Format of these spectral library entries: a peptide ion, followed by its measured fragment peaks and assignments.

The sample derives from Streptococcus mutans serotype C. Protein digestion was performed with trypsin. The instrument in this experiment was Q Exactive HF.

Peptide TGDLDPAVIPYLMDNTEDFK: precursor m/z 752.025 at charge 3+
  169.097 ... 33 [internal-PA]
  171.114 ... 13 [internal-AV]
  173.093 ... 6
  175.119 ... 12
  185.165 ... 6
  186.125 ... 4
  201.124 ... 12 [internal-DL-CO]
  215.140 ... 13
  217.137 ... 7
  217.174 ... 23
  229.119 ... 13 [internal-DL]
  232.141 ... 14
  233.128 ... 64 [internal-PY-CO]
  249.160 ... 5
  261.094 ... 5
  261.123 ... 60 [internal-PY]
  268.166 ... 44 [internal-PAV]
  274.102 ... 22 [b3]
  284.125 ... 12 [internal-DPA]
  294.180 ... 32 [y2]
  303.677 ... 17
  353.254 ... 6
  359.195 ... 5
  374.206 ... 23 [internal-IPY]
  381.250 ... 13 [internal-PAVI]
  383.194 ... 6 [internal-DPAV]
  409.210 ... 18 [y3]
  456.213 ... 4
  484.202 ... 12 [b5-H2O]
  496.273 ... 5
  501.244 ... 6
  502.212 ... 39 [b5]
  538.252 ... 6 [y4]
  541.264 ... 5
  615.299 ... 5
  620.277 ... 7 [internal-PYLMD]
  639.300 ... 7 [y5]
  652.291 ... 6 [b7-H2O]
  654.348 ... 5
  670.301 ... 49 [b7]
  686.811 ... 12 [y11²⁺]
  706.235 ... 5
  769.373 ... 100 [b8]
  773.459 ... 11
  779.365 ... 7
  851.348 ... 5 [y7-NH3]
  864.450 ... 5 [b9-H2O]
  868.367 ... 50 [y7]
  878.433 ... 12
  882.457 ... 34 [b9]
  883.449 ... 16
  889.445 ... 4
  890.461 ... 5
  961.493 ... 6 [b10-H2O]
  982.379 ... 6 [y8-NH3]
  999.406 ... 70 [y8]
  1069.539 ... 7
  1079.434 ... 14
  1112.490 ... 50 [y9]
  1142.565 ... 5 [b11]
  1275.554 ... 16 [y10]
  1354.585 ... 6 [y11-H2O]
  1355.586 ... 12 [y11-NH3]
  1372.606 ... 72 [y11]
P(correct): 99%

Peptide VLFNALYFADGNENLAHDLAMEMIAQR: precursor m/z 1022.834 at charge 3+
  213.159 ... 58 [b2]
  262.118 ... 43 [internal-FN]
  277.153 ... 6 [internal-LY]
  283.145 ... 6
  285.155 ... 8
  299.172 ... 31 [internal-NAL]
  303.177 ... 7 [y2]
  303.648 ... 17
  303.691 ... 28
  315.206 ... 7
  333.154 ... 62 [internal-FNA]
  360.228 ... 9 [b3]
  374.214 ... 44 [y3]
  375.205 ... 20
  381.212 ... 7
  388.215 ... 7
  398.240 ... 19
  401.217 ... 26
  418.245 ... 14
  429.209 ... 7
  446.239 ... 37 [internal-LFNA]
  462.234 ... 8 [internal-NALY]
  487.297 ... 15 [y4]
  500.286 ... 16
  514.298 ... 6
  517.313 ... 6 [a5]
  528.281 ... 19 [b5-NH3]
  545.306 ... 31 [b5]
  613.367 ... 9
  618.336 ... 28 [y5]
  641.367 ... 6 [b6-NH3]
  688.363 ... 7
  747.379 ... 29 [y6]
  878.416 ... 40 [y7]
  902.493 ... 6
  948.952 ... 8
  949.456 ... 49 [y8]
  950.445 ... 20
  956.951 ... 39 [y17²⁺]
  957.450 ... 53 [y17²⁺ 13C]
  1006.474 ... 15
  1014.461 ... 20 [y18²⁺]
  1041.989 ... 7
  1049.981 ... 30 [y19²⁺]
  1062.534 ... 52 [y9]
  1115.005 ... 7 [y20-NH3²⁺]
  1115.526 ... 15
  1123.524 ... 44 [y20²⁺]
  1124.498 ... 37
  1177.569 ... 63 [y10]
  1179.561 ... 19
  1186.622 ... 8
  1196.539 ... 13 [y21-NH3²⁺]
  1205.055 ... 33 [y21²⁺]
  1205.551 ... 72 [y21²⁺ 13C]
  1262.084 ... 21
  1297.594 ... 19 [y11-NH3]
  1314.630 ... 100 [y11]
  1354.639 ... 16
  1385.665 ... 92 [y12]
  1498.726 ... 20 [y13]
  1612.781 ... 26 [y14]
  1912.879 ... 8 [y17]
  2100.932 ... 7
P(correct): 99%

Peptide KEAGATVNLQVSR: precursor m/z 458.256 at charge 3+
  129.103 ... 17
  175.120 ... 26 [y1]
  183.114 ... 7
  200.140 ... 19
  214.119 ... 6 [internal-VN]
  216.983 ... 29
  217.010 ... 10
  217.356 ... 6
  262.152 ... 23 [y2]
  303.659 ... 21
  329.186 ... 6 [b3]
  361.219 ... 92 [y3]
  471.267 ... 10 [y4-H2O]
  472.255 ... 24 [y4-NH3]
  489.279 ... 100 [y4]
  540.277 ... 56 [b6-H2O]
  558.292 ... 51 [b6]
  559.288 ... 7
  602.365 ... 47 [y5]
  603.359 ... 7
  612.351 ... 9
  639.352 ... 7 [b7-H2O]
  657.359 ... 21 [b7]
  682.360 ... 7
  699.379 ... 22 [y6-NH3]
  716.412 ... 53 [y6]
  727.373 ... 7
  771.401 ... 37 [b8]
  798.449 ... 6 [y7-NH3]
P(correct): 99%

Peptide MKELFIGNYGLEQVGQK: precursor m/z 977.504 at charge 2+
  136.075 ... 7 [imm Y]
  217.241 ... 43
  217.260 ... 10
  218.435 ... 6
  240.136 ... 9
  243.134 ... 12 [internal-EL]
  260.143 ... 12 [b2]
  303.684 ... 20
  332.192 ... 31 [y3]
  389.184 ... 42 [b3]
  390.197 ... 11
  399.224 ... 33
  431.262 ... 24 [y4]
  502.271 ... 26 [b4]
  518.298 ... 8 [internal-KELF]
  542.297 ... 10 [y5-NH3]
  546.287 ... 10
  559.316 ... 25 [y5]
  621.349 ... 17
  649.343 ... 22 [b5]
  688.365 ... 21 [y6]
  734.433 ... 7
  762.419 ... 10 [b6]
  801.446 ... 8 [y7]
  858.461 ... 35 [y8]
  931.477 ... 10
  1021.541 ... 12 [y9]
  1046.509 ... 8
  1135.583 ... 9 [y10]
  1175.567 ... 22 [y11-NH3]
  1192.596 ... 100 [y11]
  1194.584 ... 12
  1305.681 ... 42 [y12]
  1452.737 ... 30 [y13]
  1565.815 ... 22 [y14]
P(correct): 90%

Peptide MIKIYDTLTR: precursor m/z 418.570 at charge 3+
  103.655 ... 5
  104.017 ... 23
  104.053 ... 29 [imm M]
  110.072 ... 32
  120.081 ... 45
  129.102 ... 100
  129.112 ... 6 [imm R]
  130.086 ... 20
  136.076 ... 64 [imm Y]
  143.118 ... 9
  147.113 ... 24
  149.023 ... 16
  158.093 ... 8 [y1-NH3]
  159.112 ... 9
  167.092 ... 7
  169.132 ... 5
  172.115 ... 10
  175.119 ... 48 [y1]
  187.144 ... 27 [internal-TL-CO]
  215.138 ... 8 [internal-TL]
  217.137 ... 27 [a2]
  217.332 ... 33
  245.133 ... 6 [b2]
  276.166 ... 20 [y2]
  303.653 ... 11
  303.694 ... 12
  389.252 ... 17 [y3]
  391.209 ... 23
  401.229 ... 5
  446.748 ... 6
  490.296 ... 20 [y4]
  505.289 ... 8 [y8²⁺]
  605.321 ... 8 [y5]
  745.414 ... 6
  768.383 ... 21 [y6]
  881.467 ... 21 [y7]
P(correct): 99%